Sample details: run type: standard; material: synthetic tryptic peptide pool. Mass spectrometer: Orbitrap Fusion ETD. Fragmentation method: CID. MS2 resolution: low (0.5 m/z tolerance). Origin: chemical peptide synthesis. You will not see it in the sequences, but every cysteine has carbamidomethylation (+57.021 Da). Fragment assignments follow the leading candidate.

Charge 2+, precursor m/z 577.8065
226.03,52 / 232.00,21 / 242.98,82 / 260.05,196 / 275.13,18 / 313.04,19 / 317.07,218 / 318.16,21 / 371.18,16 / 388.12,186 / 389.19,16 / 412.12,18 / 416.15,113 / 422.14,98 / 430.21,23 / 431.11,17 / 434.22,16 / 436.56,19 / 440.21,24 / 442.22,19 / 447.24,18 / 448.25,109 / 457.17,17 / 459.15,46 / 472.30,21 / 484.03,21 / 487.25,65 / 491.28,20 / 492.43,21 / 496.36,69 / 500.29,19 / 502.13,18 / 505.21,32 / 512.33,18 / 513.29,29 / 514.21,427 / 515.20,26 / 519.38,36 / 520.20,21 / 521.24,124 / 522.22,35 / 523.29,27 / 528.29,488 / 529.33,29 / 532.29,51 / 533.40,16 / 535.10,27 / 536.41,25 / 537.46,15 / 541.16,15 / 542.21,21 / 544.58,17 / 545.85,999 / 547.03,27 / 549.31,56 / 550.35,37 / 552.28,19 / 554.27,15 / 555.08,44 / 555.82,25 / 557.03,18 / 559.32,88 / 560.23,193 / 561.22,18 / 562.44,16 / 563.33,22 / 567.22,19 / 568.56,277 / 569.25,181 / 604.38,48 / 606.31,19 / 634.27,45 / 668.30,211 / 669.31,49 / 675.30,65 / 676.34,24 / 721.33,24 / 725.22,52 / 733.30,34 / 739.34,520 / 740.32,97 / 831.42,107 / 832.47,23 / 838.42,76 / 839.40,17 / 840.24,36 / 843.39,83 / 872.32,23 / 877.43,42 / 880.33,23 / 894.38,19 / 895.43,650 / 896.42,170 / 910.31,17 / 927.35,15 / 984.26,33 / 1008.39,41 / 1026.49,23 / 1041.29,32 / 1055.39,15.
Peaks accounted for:
| m/z | ion |
|---|---|
| 422.14 | y3 +M(+15.99)KK |
| 521.24 | y4 +V |
| 668.30 | y5 +F |
| 739.34 | y6 +A |
| 838.42 | y7 +V |
| 895.43 | y8 +G |
| 448.25 | y8++ |
| 528.29 | y9++ +C |
| 260.05 | b2 +VC |
| 317.07 | b3 +G |
| 416.15 | b4 +V |
| 487.25 | b5 +A |
| 634.27 | b6 +F |
| 733.30 | b7 +V |
| 880.33 | b8 +M(+15.99) |
| 1008.39 | b9 +K |
| 721.33 | y6-H2O |
| 877.43 | y8-H2O |
| 242.98 | b2-NH3 |
| 232.00 | a2 |
| 388.12 | a4 |
| 459.15 | a5 |
| 568.56 | p-H2O++ |
| 522.22 | y4 13C |
| 669.31 | y5 13C |
| 740.32 | y6 13C |
| 839.40 | y7 13C |
| 896.42 | y8 13C |
ID: VCGVAFVM(+15.99)KK
P(correct): 99%
Not ruled out: none
PTMs: oxidation on M8; Chemical formula: C51H87N13O13S2; Theoretical neutral mass: 1153.5988 Da; Mass error: -0.3 ppm; Share of listed intensity explained: 52%; Backbone bonds with an ion: 9 of 9; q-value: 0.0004; Neutral mass: 1153.598 Da; Cleavage: one end was not made by the enzyme